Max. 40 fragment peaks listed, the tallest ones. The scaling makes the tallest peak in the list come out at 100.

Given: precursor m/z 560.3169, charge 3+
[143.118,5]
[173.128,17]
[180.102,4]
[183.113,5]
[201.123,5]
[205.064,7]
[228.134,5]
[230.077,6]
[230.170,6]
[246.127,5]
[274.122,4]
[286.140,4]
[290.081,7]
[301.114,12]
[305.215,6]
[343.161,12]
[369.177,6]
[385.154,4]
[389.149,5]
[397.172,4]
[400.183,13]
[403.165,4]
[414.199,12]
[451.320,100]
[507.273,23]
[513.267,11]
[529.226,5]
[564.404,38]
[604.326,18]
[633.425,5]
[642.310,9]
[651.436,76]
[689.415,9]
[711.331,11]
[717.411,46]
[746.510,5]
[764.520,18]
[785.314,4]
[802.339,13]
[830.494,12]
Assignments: 173.128 -> int(LS-CO) | 183.113 -> int(LS-H2O) | 201.123 -> int(LS) | 228.134 -> b2 | 230.077 -> int(ND) | 246.127 -> int(C(cam)L-CO) | 274.122 -> int(C(cam)L) | 286.140 -> int(DAV) | 290.081 -> int(EC(cam)) | 301.114 -> int(NDA) | 305.215 -> tag ion | 343.161 -> b3 | 385.154 -> int(EC(cam)L-H2O) | 389.149 -> int(VEC(cam)) | 397.172 -> b4-NH3 | 400.183 -> int(NDAV) | 403.165 -> int(EC(cam)L) | 414.199 -> b4 | 451.320 -> y1 | 513.267 -> b5 | 564.404 -> y2 | 633.425 -> y3-H2O | 642.310 -> b6 | 651.436 -> y3 | 717.411 -> y10-H2O++ | 746.510 -> y4-H2O | 764.520 -> y4 | 785.314 -> b7-NH3 | 802.339 -> b7
Candidates, best first: {"INDAVEC(cam)LLSLK(tmtpro)": "confident, 99%"}
Molecular formula: C67[13C]7H128N16[15N]2O23S | Calculated mass: 1677.9296 Da | Error: -0.4 ppm | Matched intensity: 81% | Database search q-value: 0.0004 | Stretches of unproven order: I1-N2

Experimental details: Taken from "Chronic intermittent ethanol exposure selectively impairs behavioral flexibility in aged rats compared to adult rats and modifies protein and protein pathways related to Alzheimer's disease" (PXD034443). Origin (species): Rattus norvegicus. The sample: material: hippocampus; time: young adult (8 weeks old at start); tmt mix: ethanol gavage and water gavage rats; fraction: 4. Proteins were subjected to digestion with trypsin. Spectrometer: Q Exactive HF.